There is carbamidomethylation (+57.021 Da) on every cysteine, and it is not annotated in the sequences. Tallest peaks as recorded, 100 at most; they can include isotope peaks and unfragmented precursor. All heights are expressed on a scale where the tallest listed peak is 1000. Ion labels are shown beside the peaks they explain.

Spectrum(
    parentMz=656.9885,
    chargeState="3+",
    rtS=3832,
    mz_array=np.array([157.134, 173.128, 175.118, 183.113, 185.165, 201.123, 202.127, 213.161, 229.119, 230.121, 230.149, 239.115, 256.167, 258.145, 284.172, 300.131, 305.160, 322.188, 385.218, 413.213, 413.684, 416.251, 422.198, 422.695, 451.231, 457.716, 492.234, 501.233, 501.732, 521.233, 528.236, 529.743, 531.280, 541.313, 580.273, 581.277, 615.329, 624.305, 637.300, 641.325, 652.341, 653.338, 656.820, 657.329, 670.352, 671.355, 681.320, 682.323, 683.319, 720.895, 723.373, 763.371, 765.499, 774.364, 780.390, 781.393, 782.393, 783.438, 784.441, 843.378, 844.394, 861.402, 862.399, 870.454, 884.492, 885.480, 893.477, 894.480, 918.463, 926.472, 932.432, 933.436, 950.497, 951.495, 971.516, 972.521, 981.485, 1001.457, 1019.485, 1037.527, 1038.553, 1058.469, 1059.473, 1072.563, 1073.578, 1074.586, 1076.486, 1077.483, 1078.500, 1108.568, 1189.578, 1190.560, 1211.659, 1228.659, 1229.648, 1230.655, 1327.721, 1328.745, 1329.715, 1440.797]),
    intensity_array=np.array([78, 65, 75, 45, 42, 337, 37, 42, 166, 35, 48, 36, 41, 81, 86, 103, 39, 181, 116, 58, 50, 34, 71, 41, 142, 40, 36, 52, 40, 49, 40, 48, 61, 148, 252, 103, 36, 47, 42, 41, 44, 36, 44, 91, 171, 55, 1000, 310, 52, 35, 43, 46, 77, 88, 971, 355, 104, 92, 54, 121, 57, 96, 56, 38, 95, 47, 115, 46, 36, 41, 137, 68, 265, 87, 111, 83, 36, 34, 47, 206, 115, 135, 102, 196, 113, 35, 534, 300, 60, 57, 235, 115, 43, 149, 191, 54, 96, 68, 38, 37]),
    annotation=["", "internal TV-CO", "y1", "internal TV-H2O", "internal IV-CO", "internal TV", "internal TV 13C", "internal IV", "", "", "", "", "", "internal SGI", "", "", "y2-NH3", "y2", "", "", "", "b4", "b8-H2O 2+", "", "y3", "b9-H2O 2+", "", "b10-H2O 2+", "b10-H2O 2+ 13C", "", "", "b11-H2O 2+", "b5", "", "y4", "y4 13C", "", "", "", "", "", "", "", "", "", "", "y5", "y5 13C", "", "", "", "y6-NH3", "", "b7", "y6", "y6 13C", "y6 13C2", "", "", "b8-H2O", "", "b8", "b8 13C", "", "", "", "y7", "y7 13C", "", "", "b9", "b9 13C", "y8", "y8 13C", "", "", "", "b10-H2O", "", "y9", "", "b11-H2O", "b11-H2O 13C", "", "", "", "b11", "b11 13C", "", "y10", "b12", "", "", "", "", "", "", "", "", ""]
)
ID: KSTVDNESASGIVTEEFR [0.99]
Mods: none; Formula: C82H133N23O33; Calculated mass: 1967.9436 Da; Precursor error: +0.0 ppm; Explained intensity: 65%; Bonds covered: 13 of 17; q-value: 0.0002; Protein match: Uncharacterized protein (RvY_04649, A0A1D1UZ04); Residues: 18-35; Species: Ramazzottius varieornatus; Neutral mass: 1967.944 Da

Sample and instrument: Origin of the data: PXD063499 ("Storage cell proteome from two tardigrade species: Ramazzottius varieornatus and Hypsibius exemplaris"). The study covers Ramazzottius varieornatus and Hypsibius exemplaris. Experimental condition: material: storage cells; treatment: starved 48 h. The digesting enzyme was trypsin. Instrument: Orbitrap Exploris 480 (fragmentation by HCD).